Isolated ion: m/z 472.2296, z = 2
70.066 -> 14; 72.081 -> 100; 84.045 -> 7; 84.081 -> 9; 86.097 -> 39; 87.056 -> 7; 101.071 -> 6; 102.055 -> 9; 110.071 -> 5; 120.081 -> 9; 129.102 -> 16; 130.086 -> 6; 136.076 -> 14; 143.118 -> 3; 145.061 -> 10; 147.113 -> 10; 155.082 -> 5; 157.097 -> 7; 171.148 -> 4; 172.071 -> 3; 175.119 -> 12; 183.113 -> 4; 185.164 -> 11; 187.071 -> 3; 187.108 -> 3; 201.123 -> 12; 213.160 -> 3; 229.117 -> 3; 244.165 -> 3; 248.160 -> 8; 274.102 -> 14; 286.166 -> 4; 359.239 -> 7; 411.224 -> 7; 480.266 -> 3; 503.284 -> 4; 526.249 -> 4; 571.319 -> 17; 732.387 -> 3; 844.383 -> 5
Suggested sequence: VGNFDYTK
ID confidence: 99%
Formula: C43H62N10O14 | Precursor mass error: -0.1 ppm | Backbone bonds with an ion: 6 of 7 | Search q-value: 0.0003 | Measured neutral mass: 942.445 Da
Fragment matches:
V immonium	72.081
K-NH3 immonium	84.081
N immonium	87.056
F immonium	120.081
a2	129.102
y1-NH3	130.086
Y immonium	136.076
y1	147.113
b2	157.097
int. GN	172.071
y2	248.160
y3	411.224
y4	526.249
y7	844.383

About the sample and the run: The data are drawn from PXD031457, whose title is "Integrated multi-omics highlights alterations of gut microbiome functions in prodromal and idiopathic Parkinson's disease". Fecal proteins reduced (DTT), alkylated (iodoacetamide), SP3 bead clean-up, trypsin digestion, two peptide elution fractions; nanoLC on Acclaim PepMap C18 coupled via TriVersa NanoMate to Q Exactive HF, full MS 350-1550 m/z at 120,000 resolution, label-free. The sample: organism: human gut metagenome; material: feces. For digestion, trypsin was used. Acquisition instrument: Q Exactive HF.